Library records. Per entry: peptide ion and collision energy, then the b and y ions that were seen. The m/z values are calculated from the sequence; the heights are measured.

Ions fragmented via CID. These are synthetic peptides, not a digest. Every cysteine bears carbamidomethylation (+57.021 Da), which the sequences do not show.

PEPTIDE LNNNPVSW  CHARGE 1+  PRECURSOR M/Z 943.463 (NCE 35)
BEGIN PEAKS
292.129 : 120 y2
456.220 : 310 b4
488.250 : 919 y4
553.273 : 50 b5
602.293 : 120 y5
652.341 : 629 b6
716.336 : 160 y6
739.373 : 999 b7
830.379 : 80 y7
END PEAKS

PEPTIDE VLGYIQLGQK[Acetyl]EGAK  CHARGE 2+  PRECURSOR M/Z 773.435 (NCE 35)
BEGIN PEAKS
270.181 : 30 b3
275.171 : 100 y3
404.214 : 110 y4
433.245 : 200 b4
500.775 : 20 y9 2+
546.329 : 170 b5
557.317 : 60 y10 2+
571.832 : 10 b10 2+
574.320 : 150 y5
638.848 : 30 y11 2+
664.864 : 20 b12 2+
667.359 : 260 y12 2+
674.387 : 250 b6
700.383 : 30 b13 2+
702.378 : 130 y6
723.901 : 40 y13 2+
759.400 : 999 y7
787.471 : 230 b7
844.493 : 100 b8
872.484 : 450 y8
972.551 : 90 b9
1000.542 : 689 y9
1113.626 : 440 y10
1142.657 : 160 b10
1271.699 : 180 b11
1276.690 : 30 y11
1328.721 : 30 b12
1333.711 : 110 y12
1399.758 : 160 b13
END PEAKS

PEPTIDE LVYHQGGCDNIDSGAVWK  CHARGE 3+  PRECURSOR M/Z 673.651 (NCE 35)
BEGIN PEAKS
213.160 : 20 b2
333.192 : 80 y2
376.223 : 10 b3
432.261 : 60 y3
458.211 : 20 b8 2+
495.256 : 10 y9 2+
503.298 : 30 y4
513.282 : 20 b4
515.724 : 40 b9 2+
552.770 : 10 y10 2+
560.319 : 110 y5
572.746 : 220 b10 2+
629.288 : 769 b11 2+
632.785 : 20 y11 2+
641.341 : 60 b5
647.351 : 230 y6
661.296 : 50 y12 2+
686.801 : 60 b12 2+
689.806 : 10 y13 2+
698.362 : 20 b6
730.317 : 60 b13 2+
753.836 : 20 y14 2+
755.383 : 20 b7
758.828 : 10 b14 2+
762.378 : 999 y7
794.346 : 60 b15 2+
822.365 : 60 y15 2+
843.881 : 110 b16 2+
875.462 : 120 y8
903.897 : 390 y16 2+
915.414 : 40 b8
936.920 : 90 b17 2+
953.431 : 30 y17 2+
989.505 : 40 y9
1030.441 : 30 b9
1104.532 : 20 y10
1144.484 : 70 b10
END PEAKS

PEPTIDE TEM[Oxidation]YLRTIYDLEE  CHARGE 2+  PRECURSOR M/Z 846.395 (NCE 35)
BEGIN PEAKS
277.103 : 60 y2
378.133 : 10 b3
390.187 : 80 y3
505.214 : 120 y4
512.760 : 40 b8 2+
541.196 : 20 b4
594.292 : 30 b9 2+
651.805 : 240 b10 2+
654.280 : 50 b5
657.832 : 80 y10 2+
668.277 : 340 y5
708.347 : 240 b11 2+
731.350 : 60 y11 2+
772.869 : 999 b12 2+
781.361 : 100 y6
795.871 : 30 y12 2+
810.381 : 200 b6
882.409 : 60 y7
911.429 : 110 b7
1024.513 : 709 b8
1038.510 : 120 y8
1151.594 : 40 y9
1187.577 : 559 b9
1302.604 : 260 b10
1314.658 : 50 y10
1415.688 : 519 b11
1461.693 : 20 y11
1544.730 : 30 b12
END PEAKS